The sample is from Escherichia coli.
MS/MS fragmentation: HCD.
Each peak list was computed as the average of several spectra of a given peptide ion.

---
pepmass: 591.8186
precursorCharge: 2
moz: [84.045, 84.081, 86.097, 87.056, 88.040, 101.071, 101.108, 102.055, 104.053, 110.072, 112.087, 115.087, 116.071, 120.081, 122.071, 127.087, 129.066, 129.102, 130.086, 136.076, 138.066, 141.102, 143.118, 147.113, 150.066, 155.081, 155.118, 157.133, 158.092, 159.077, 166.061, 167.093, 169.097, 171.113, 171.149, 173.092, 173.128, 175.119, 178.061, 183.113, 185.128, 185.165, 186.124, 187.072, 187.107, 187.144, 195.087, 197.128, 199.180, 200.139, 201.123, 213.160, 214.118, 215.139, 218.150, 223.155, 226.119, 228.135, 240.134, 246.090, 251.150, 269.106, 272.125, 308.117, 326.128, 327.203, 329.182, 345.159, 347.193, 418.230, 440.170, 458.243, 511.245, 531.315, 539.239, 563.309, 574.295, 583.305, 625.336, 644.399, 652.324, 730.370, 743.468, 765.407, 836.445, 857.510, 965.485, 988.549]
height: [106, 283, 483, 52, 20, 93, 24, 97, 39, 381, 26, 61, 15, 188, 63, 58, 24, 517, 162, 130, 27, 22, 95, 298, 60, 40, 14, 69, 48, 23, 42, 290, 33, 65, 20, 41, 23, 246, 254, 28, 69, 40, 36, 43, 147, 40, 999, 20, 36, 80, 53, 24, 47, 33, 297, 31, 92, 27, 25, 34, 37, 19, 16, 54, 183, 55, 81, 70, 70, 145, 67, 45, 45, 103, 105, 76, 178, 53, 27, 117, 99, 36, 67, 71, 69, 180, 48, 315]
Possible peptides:
1. GHMNVLLAEAK: 0.99
Modified residues: none
Molecular formula: C51H87N15O15S
Matched intensity: 72%
Backbone bonds with an ion: 10 of 10
Protein's organism: Escherichia coli
Order not fixed by the main ion series: none
Explained peaks: Imm-E-H2O = 84.045; Imm-K-NH3 = 84.081; Imm-L/I = 86.097; Imm-N = 87.056; Imm-K = 101.108; Imm-E = 102.055; Imm-M = 104.053; Imm-H = 110.072; y1-H2O = 129.102; y1-NH3 = 130.086; y1 = 147.113; LA-CO internal = 157.133; a2 = 167.093; LA internal = 185.128; VL-CO internal = 185.165; NV-CO internal = 186.124; b2 = 195.087; y2-H2O = 200.139; y2-NH3 = 201.123; VL internal = 213.160; NV internal = 214.118; y2 = 218.150; MN internal = 246.090; HM internal = 269.106; AEA internal = 272.125; b3-H2O = 308.117; b3 = 326.128; NVL internal = 327.203; y3-H2O = 329.182; MNV internal = 345.159; y3 = 347.193; y4 = 418.230; b4 = 440.170; MNVL internal = 458.243; a5 = 511.245; y5 = 531.315; b5 = 539.239; y10++ = 563.309; precursor-NH3++ = 583.305; y6 = 644.399; b6 = 652.324; y7 = 743.468; b7 = 765.407; b8 = 836.445; y8 = 857.510; b9 = 965.485; y9 = 988.549